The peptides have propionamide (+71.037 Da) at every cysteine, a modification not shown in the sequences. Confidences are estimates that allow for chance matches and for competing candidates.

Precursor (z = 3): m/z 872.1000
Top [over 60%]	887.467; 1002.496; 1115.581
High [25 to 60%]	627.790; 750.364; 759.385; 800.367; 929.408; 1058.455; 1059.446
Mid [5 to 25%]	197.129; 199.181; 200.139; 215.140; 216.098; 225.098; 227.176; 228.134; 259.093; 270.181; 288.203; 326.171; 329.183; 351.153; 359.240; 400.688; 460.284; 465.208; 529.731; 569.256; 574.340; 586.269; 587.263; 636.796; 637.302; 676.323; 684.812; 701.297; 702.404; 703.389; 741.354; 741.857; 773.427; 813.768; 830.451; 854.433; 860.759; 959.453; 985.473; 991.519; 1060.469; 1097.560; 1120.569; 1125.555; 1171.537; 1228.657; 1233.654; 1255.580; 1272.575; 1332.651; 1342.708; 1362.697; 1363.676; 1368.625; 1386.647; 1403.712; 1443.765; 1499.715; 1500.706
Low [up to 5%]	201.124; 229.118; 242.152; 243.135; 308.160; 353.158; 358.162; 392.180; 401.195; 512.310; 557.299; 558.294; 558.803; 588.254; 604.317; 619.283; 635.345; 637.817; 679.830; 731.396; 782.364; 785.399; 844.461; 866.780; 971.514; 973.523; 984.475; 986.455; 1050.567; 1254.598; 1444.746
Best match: HSQSFNVEELTNILDGGAQNTALR - high, 99%
PTMs: none
Formula: C110H176N34O40
Theoretical neutral mass: 2613.2783 Da
Mass error: -0.1 ppm
Bond coverage: 18 of 23
Observed mass: 2613.278 Da
Order not fixed by the main ion series: H1-S2, S4-F5, A18-N20, L23-R24
Identified fragments:
288.203 → y2
359.240 → y3
460.284 → y4
773.427 → y7
830.451 → y8
887.467 → y9
1002.496 → y10
1115.581 → y11
558.294 → y11^2+
1228.657 → y12
1342.708 → y13
1443.765 → y14
225.098 → b2
353.158 → b3
587.263 → b5
701.297 → b6
351.153 → b6^2+
800.367 → b7
400.688 → b7^2+
929.408 → b8
465.208 → b8^2+
1058.455 → b9
529.731 → b9^2+
1171.537 → b10
586.269 → b10^2+
1272.575 → b11
636.796 → b11^2+
1499.715 → b13
750.364 → b13^2+
557.299 → y5-NH3
984.475 → y10-H2O
985.473 → y10-NH3
1097.560 → y11-H2O
782.364 → b7-H2O
392.180 → b7-NH3^2+
627.790 → b11-H2O^2+
1368.625 → b12-H2O
684.812 → b12-H2O^2+
741.354 → b13-H2O^2+
197.129 → LT-H2O internal
199.181 → IL-CO internal
200.139 → NI-CO internal
201.124 → VE-CO internal
215.140 → LT internal
216.098 → SQ internal
227.176 → IL internal
228.134 → NI internal
229.118 → VE internal
243.135 → EL internal
259.093 → EE internal
329.183 → LTN internal
358.162 → VEE internal
637.302 → b11^2+ iso1
741.857 → b13-H2O^2+ iso1
1500.706 → b13 iso1

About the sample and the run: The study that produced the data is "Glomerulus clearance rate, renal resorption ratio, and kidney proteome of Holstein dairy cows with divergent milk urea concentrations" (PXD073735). The sample comes from Bos taurus. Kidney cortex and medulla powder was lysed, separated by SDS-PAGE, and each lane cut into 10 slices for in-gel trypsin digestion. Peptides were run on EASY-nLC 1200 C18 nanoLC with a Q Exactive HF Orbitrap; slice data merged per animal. Experimental condition: strain: German Holstein; material: kidney cortex and medulla; medium: total mixed ration, 15% crude protein. Peptides were generated by digestion with trypsin. Measurements were performed with Q Exactive HF as the instrument.